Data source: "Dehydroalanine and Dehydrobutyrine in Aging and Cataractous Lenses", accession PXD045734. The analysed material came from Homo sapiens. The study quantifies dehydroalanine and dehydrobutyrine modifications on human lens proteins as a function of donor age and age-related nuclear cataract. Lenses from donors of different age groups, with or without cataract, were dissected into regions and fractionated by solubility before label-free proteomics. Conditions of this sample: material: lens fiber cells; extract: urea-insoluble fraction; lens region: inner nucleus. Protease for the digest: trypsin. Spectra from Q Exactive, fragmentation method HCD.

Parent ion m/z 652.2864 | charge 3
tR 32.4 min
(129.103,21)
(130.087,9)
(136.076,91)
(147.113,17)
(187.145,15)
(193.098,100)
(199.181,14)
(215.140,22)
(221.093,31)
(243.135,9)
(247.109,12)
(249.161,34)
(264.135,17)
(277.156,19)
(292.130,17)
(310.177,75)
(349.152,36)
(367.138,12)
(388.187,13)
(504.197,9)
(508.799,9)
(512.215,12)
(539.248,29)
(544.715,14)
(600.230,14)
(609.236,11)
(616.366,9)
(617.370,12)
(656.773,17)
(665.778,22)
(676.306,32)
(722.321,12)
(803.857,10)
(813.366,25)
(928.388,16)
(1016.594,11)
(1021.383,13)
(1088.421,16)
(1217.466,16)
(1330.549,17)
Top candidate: GYQYILEC(+57.02)DHHGGDYK [firm]
Mods: carbamidomethylation on C8; Molecular formula: C86H119N23O28S; Calculated mass: 1953.8316 Da; Intensity explained: 87%; Backbone bonds with an ion: 12 of 15; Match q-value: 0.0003; Taxon: Homo sapiens; Observed mass: 1953.837 Da; Stretches of unproven order: G1-Y2, G12-D14
Peak identities:
- 129.103: y1-H2O
- 130.087: y1-NH3
- 136.076: Imm-Y
- 147.113: y1
- 193.098: a2
- 215.140: internal LE-CO
- 221.093: b2
- 243.135: internal LE
- 249.161: internal YI-CO
- 264.135: internal YQ-CO
- 277.156: internal YI
- 292.130: internal YQ
- 310.177: y2
- 349.152: b3
- 367.138: internal HGGD
- 512.215: b4
- 539.248: y5
- 544.715: y9 2+
- 600.230: y10-H2O 2+
- 609.236: y10 2+
- 656.773: y11-H2O 2+
- 665.778: y11 2+
- 676.306: y6
- 722.321: y12 2+
- 803.857: y13 2+
- 813.366: y7
- 928.388: y8
- 1088.421: y9
- 1217.466: y10
- 1330.549: y11